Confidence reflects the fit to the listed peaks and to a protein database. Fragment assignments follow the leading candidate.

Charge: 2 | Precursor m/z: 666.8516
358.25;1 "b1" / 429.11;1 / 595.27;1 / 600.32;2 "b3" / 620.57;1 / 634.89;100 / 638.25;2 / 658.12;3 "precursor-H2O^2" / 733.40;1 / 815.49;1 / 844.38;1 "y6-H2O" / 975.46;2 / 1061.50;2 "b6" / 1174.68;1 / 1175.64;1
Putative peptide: (tmt)-QLEM(ox)WQPR
Confidence: 0.90
Other possibilities: none
Mass error: +2.1 ppm; Matched intensity: 8%; Bonds covered: 3 of 7; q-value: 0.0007; From protein: Midasin (MDN1, Q9NU22); Neutral mass: 1331.689 Da; Order not fixed by the main ion series: L2-E3, M4-Q6, P7-R8

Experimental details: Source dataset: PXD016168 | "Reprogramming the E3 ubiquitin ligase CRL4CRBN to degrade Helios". The biological material was derived from Homo sapiens. Sample conditions: run type: fraction series; strain: Jurkat; material: cells; health: T-cell acute lymphoblastic leukemia cell line; time: 4 hours; tmt channels: vehicle (DMSO) x3, ALV1 1 µM, ALV2 1 µM; fraction: 7. The digesting enzyme was trypsin. Fragmentation was carried out by CID, with Orbitrap Fusion Lumos as the instrument. Expect fragment mass errors of up to 0.5 m/z.